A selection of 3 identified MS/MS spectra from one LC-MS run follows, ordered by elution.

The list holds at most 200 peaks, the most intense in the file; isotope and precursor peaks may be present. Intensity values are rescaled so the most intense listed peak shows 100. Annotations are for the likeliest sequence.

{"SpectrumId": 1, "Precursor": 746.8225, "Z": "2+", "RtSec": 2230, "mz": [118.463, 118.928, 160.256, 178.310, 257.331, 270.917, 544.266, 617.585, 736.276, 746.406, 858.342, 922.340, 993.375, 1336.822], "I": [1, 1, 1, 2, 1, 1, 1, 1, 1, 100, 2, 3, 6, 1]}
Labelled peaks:
736.276 y5
858.342 y7-CH4SO
922.340 y7
993.375 y8
Top candidate: IGETVAGEGC[Nethylmaleimide]EM[Oxidation]R
Match probability: 0.90
Backbone bonds with an ion: 3 of 12

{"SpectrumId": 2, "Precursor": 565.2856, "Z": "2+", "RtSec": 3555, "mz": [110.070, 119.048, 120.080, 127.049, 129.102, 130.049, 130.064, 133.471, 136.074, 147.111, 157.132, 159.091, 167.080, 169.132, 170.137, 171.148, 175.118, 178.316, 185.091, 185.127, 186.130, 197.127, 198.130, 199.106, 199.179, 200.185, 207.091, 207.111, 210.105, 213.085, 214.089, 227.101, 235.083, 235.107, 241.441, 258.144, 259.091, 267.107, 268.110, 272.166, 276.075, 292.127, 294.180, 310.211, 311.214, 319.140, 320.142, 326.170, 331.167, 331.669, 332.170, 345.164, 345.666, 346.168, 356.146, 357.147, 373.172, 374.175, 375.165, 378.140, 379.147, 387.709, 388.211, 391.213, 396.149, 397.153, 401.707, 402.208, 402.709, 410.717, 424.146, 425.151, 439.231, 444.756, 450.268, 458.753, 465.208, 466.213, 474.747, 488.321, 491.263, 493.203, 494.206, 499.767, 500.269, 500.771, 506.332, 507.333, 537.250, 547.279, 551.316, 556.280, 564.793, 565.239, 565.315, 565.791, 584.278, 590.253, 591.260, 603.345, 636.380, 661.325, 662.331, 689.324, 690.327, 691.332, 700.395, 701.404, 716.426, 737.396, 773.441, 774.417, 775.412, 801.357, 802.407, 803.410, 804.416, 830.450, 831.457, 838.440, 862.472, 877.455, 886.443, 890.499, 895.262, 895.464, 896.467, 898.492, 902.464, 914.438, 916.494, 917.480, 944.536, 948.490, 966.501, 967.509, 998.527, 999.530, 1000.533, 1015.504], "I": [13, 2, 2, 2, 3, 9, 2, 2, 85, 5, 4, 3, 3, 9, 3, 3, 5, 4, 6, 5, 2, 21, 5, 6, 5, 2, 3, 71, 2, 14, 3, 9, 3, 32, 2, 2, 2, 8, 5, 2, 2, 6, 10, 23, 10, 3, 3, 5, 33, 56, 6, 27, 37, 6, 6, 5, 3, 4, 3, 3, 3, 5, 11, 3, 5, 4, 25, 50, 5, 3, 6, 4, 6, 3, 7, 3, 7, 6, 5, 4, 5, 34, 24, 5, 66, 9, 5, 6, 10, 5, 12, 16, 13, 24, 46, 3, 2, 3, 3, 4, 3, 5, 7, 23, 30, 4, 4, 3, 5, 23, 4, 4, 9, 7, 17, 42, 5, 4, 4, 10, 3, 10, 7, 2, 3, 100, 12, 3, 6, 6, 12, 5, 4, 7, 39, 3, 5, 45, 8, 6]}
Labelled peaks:
120.080 imm. F
129.102 y1-H2O
136.074 imm. Y
147.111 y1
159.091 imm. W
207.111 a2
235.107 b2
258.144 int. TGV
292.127 b3
294.180 y2
375.165 b4-H2O
410.717 y7-H2O++
439.231 y8-H2O++
450.268 y4
474.747 y9-H2O++
551.316 y5
556.280 precursor-H2O++
737.396 y6
838.440 y7
877.455 y8-H2O
895.464 y8
896.467 y8 isotope
948.490 y9-H2O
966.501 y9
967.509 y9 isotope
Top candidate: YAGTWTGVFK
Match probability: 0.99
Backbone bonds with an ion: 8 of 9

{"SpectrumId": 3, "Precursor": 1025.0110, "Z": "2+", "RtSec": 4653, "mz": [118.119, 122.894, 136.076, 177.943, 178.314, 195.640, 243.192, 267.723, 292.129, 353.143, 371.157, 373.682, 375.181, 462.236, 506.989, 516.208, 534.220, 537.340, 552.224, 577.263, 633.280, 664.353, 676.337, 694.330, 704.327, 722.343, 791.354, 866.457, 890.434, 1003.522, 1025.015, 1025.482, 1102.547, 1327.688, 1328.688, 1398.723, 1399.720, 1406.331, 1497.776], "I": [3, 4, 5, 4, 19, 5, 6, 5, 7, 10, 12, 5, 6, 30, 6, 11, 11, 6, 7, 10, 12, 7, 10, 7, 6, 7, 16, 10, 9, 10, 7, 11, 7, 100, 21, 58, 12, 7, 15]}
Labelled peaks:
136.076 imm. Y
371.157 b4-H2O
462.236 y4
534.220 b5-H2O
537.340 int. PQVLV
552.224 b5
577.263 y5
633.280 b6-H2O
664.353 y12++
676.337 y6
704.327 b7-H2O
722.343 b7
791.354 y7
890.434 y8
1003.522 y9
1025.015 precursor++
1327.688 y12
1328.688 y12 isotope
1398.723 y13
1399.720 y13 isotope
1497.776 y14
Top candidate: EGTTYVAPQVLVDVDPSMK
Match probability: 0.99
Backbone bonds with an ion: 9 of 18

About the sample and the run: Species in the dataset: Yarrowia lipolytica and Rhodotorula toruloides. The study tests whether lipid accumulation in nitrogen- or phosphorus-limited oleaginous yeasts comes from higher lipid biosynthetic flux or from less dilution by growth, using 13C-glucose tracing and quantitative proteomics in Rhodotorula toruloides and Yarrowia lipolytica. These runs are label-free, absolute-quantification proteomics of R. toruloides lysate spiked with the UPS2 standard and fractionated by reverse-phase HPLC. Sample details: strain: IFO0880; material: cells; method: label-free data-dependent acquisition, Orbitrap Fusion Lumos. Proteolytic enzyme: trypsin. Fragmented using HCD.